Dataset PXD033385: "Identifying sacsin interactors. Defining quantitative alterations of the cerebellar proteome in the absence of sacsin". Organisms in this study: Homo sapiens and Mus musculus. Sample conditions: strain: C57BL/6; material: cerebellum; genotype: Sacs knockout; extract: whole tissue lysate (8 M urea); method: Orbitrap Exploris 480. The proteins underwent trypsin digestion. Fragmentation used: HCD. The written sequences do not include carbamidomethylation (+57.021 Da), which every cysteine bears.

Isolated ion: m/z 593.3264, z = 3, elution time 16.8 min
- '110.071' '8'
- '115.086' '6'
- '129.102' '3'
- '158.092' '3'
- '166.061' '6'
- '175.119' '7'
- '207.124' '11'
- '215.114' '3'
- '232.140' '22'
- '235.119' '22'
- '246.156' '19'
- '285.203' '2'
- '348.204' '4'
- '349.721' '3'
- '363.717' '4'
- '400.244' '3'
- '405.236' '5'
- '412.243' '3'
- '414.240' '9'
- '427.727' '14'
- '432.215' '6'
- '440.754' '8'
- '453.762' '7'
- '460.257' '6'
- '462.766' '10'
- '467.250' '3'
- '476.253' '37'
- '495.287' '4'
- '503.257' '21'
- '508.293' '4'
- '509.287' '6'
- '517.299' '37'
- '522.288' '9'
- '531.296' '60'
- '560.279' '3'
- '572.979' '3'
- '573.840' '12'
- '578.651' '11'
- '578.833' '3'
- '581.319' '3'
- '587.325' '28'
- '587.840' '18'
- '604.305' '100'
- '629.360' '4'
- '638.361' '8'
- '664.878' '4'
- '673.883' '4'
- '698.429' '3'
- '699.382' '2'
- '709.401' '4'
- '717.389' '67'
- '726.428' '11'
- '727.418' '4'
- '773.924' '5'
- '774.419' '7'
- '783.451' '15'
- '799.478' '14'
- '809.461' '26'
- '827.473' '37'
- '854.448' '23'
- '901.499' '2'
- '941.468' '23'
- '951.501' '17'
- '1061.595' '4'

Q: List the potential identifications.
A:
1) KREIAGATPHITAAEGR (confidence 0.99)

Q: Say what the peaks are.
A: y6 = 604.31, y7 = 717.39, b10(2+) = 531.30, b8 = 827.47, y9(2+) = 476.25, parent-H2O(3+) = 587.33, b8-H2O = 809.46, y8 = 854.45, y2 = 232.14, int PH = 235.12, y5 = 503.26, b11(2+) = 587.84, y9 = 951.50, a8 = 799.48, y8(2+) = 427.73, int PH-CO = 207.12, b7 = 726.43, b9(2+) = 462.77, b10-H2O(2+) = 522.29, imm. H = 110.07, b12(2+) = 638.36, b9-H2O(2+) = 453.76, b15(2+) 13C = 774.42, y1 = 175.12, y4 = 432.22, b15(2+) = 773.92, b8-H2O(2+) = 405.24, b14(2+) = 709.40, b13(2+) = 673.88, b7(2+) = 363.72, int PHI = 348.20, b12-H2O(2+) = 629.36, b13-H2O(2+) = 664.88, a7 = 698.43, b11-H2O(2+) = 578.83, y2-NH3 = 215.11, y9-H2O(2+) = 467.25, y1-NH3 = 158.09, y7-H2O = 699.38, b2 = 285.20